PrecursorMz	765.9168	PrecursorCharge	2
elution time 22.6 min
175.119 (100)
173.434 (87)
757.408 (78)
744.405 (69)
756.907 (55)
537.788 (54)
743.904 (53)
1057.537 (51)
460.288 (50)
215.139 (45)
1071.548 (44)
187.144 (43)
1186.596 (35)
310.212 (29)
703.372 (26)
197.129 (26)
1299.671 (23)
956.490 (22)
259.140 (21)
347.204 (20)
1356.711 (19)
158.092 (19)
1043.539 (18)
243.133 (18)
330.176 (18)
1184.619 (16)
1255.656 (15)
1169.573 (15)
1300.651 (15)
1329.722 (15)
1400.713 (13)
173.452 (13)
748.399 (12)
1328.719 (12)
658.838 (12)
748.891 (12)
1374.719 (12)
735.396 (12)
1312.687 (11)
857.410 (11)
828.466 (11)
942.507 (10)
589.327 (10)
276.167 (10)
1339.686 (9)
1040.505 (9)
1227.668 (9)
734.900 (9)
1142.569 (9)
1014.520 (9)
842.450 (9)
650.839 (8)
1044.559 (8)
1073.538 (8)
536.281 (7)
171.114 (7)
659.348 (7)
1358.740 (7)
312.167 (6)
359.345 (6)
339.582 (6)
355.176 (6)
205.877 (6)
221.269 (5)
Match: LTLETNRNEIATR (prob. 0.99)
Modified residues: none
Calculated monoisotopic mass: 1529.8162 Da
Bonds covered: 8 of 12
Protein: Transcription termination factor Rho (rho, Q180Y6)
Position in protein: 258-270
Residues the ladder does not order: L1-T2, L3-E4, T5-R7
Fragment annotation:
mz,ion
158.092,y(1)-NH3
175.119,y(1)
187.144,a(2)
197.129,b(2)-H2O
215.139,b(2)
243.133,internal LE
259.140,y(2)-NH3
276.167,y(2)
310.212,b(3)-H2O
330.176,y(3)-NH3
347.204,y(3)
460.288,y(4)
536.281,b(9)²⁺
537.788,y(9)²⁺
589.327,y(5)
658.838,y(11)²⁺
703.372,y(6)
756.907,p-H2O²⁺
757.408,p-NH3²⁺
828.466,b(7)
842.450,y(7)-NH3
942.507,b(8)
956.490,y(8)-NH3
1057.537,y(9)-NH3
1071.548,b(9)
1184.619,b(10)
1186.596,y(10)-NH3
1227.668,a(11)
1255.656,b(11)
1299.671,y(11)-NH3
1328.719,a(12)
1329.722,a(12) iso1
1339.686,b(12)-NH3
1356.711,b(12)
1400.713,y(12)-NH3

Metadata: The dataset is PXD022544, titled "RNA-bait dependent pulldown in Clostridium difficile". Biological source: Clostridioides difficile 630. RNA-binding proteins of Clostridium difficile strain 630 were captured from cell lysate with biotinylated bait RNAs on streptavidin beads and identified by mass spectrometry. The sample: strain: 630; material: cell lysate; extract: RNA-bait pull-down eluate (streptavidin beads). Digest: trypsin. Data were collected with HCD fragmentation on Orbitrap Fusion.